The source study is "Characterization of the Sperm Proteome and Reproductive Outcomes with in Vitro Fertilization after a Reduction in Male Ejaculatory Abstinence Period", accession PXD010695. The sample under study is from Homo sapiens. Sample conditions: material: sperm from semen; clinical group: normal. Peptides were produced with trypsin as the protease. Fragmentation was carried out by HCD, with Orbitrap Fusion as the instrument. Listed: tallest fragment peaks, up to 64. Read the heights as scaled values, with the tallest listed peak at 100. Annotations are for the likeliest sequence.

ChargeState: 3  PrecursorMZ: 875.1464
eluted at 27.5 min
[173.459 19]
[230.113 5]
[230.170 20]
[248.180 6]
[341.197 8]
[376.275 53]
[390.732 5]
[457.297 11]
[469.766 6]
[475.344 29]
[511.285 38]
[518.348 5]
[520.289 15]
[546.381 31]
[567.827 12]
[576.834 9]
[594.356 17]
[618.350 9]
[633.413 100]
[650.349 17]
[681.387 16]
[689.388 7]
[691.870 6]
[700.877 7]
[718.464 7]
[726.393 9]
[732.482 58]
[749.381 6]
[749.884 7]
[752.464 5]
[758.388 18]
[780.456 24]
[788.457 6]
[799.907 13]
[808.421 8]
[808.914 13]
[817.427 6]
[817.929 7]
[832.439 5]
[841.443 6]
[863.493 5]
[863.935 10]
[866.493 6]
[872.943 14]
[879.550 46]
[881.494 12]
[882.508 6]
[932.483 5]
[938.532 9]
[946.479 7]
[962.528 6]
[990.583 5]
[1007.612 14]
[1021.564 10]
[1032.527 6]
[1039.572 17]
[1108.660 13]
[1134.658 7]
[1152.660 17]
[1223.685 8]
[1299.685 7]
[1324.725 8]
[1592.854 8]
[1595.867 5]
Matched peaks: 230.113 -> int. TQ, 230.170 -> whole tag, 341.197 -> b4++, 376.275 -> y1+, 390.732 -> b5++, 457.297 -> b2+, 469.766 -> b7++, 475.344 -> y2+, 511.285 -> b8-H2O++, 520.289 -> b8++, 546.381 -> y3+, 567.827 -> b9-H2O++, 576.834 -> b9++, 594.356 -> b3+, 633.413 -> y4+, 650.349 -> b10++, 681.387 -> b4+, 691.870 -> b11-H2O++, 700.877 -> b11++, 732.482 -> y5+, 749.381 -> b12-H2O++, 749.884 -> b12-NH3++, 752.464 -> a5+, 758.388 -> b12++, 780.456 -> b5+, 799.907 -> b13-H2O++, 808.914 -> b13++, 863.493 -> b6-H2O+, 863.935 -> b14-H2O++, 872.943 -> b14++, 879.550 -> y6+, 881.494 -> b6+, 938.532 -> b7+, 946.479 -> b15++, 990.583 -> y7-NH3+, 1007.612 -> y7+, 1021.564 -> b8-H2O+, 1039.572 -> b8+, 1108.660 -> y8+, 1134.658 -> b9-H2O+, 1152.660 -> b9+, 1223.685 -> y9+, 1299.685 -> b10+, 1324.725 -> y10+
Shortlist:
1) (tmt)-NLHSVTGTLM(ox)TDTQFVSAVK(tmt) (secure, 99%)
Molecular formula: C109[13C]8H193N27[15N]2O36S | Precursor mass error: +3.1 ppm | Intensity explained: 84% | Backbone bonds with an ion: 18 of 19 | Source protein: A-kinase anchor protein 3 (AKAP3, O75969) | Residues: 340-359 | Neutral mass: 2622.417 Da